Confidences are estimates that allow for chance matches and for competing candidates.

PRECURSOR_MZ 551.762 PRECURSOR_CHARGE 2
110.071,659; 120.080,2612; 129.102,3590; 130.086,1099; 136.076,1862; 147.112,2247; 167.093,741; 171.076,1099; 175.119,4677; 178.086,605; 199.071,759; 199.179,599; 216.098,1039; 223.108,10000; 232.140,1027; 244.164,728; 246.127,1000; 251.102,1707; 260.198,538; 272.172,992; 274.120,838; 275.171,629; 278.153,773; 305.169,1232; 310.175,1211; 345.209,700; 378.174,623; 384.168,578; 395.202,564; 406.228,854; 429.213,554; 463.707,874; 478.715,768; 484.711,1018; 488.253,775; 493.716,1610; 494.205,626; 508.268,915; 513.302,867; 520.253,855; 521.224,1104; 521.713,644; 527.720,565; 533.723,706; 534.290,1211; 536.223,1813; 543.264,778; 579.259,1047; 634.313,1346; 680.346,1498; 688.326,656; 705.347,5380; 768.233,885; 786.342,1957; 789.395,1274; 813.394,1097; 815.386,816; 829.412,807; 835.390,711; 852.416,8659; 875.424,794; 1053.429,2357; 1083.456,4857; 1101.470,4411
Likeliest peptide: SYFANNTASK
Certainty: confident
Mods: none
Formula: C48H71N13O17
Share of listed intensity explained: 41%
Bonds covered: 5 of 9
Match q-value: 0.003
Source protein: Leukotriene A(4) hydrolase (g.14319, A0A1B6EZ69)
Neutral mass: 1101.509 Da
Residues the ladder does not order: S1-Y2, T7-S9
What each peak is:
  147.112 y1
  406.228 y4
  634.313 y6
  705.347 y7
  852.416 y8
  251.102 b2
  129.102 y1-H2O
  130.086 y1-NH3
  688.326 y7-NH3
  835.390 y8-NH3
  223.108 a2
  120.080 immonium F
  136.076 immonium Y

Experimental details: Recorded for this sample: organism: Cuerna striata; material: spermatostyles (pooled from several males); extract: SDS-PAGE gel slice, in-gel tryptic digest; fraction: gel slice 3. Proteolytic enzyme: trypsin. Spectrometer: Orbitrap Fusion Lumos.